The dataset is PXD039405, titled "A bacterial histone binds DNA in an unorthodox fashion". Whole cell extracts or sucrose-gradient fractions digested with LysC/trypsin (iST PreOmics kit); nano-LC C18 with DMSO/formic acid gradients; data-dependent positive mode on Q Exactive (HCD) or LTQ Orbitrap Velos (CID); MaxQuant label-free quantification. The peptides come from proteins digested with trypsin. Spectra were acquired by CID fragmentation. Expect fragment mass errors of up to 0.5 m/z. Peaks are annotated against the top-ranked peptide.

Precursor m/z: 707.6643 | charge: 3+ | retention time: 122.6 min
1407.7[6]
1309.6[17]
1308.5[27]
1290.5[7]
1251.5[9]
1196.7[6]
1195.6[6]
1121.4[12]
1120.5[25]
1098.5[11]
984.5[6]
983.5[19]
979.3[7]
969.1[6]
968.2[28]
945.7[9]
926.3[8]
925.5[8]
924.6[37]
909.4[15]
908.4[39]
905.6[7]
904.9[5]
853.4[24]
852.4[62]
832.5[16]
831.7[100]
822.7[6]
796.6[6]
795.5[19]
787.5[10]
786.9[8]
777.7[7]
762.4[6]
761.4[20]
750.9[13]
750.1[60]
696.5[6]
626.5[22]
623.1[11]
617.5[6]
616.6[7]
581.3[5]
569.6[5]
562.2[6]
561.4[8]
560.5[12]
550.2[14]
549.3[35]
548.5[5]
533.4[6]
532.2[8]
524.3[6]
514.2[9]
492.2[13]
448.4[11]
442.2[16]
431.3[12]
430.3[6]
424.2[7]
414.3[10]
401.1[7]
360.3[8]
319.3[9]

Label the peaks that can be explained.
319.3 [y3], 549.3 [y5], 696.5 [y6], 795.5 [y7], 852.4 [y8], 983.5 [y9], 492.2 [y9 2+], 1098.5 [y10], 1195.6 [y11], 750.1 [y13 2+], 831.7 [y14 2+], 924.6 [y15 2+], 968.2 [y16 2+], 623.1 [b5], 786.9 [b13 2+], 430.3 [y4-H2O], 431.3 [y4-NH3], 532.2 [y5-NH3], 442.2 [b4-H2O], 761.4 [b6-H2O], 908.4 [b7-H2O], 1120.5 [b9-H2O], 1251.5 [b10-H2O], 1308.5 [b11-H2O], 1407.7 [b12-H2O], 550.2 [y5 isotope], 796.6 [y7 isotope], 853.4 [y8 isotope], 984.5 [y9 isotope], 1121.4 [b9-H2O isotope], 1196.7 [y11 isotope], 1309.6 [b11-H2O isotope]

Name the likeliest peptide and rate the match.
EGSWYRFPDMGVFTEATK
How sure: near certain

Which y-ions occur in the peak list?
y3, y5, y6, y7, y8, y9, y10, y11, y13, y14, y15 and y16.

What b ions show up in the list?
b5 and b13.

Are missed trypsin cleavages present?
1 altogether: after R6.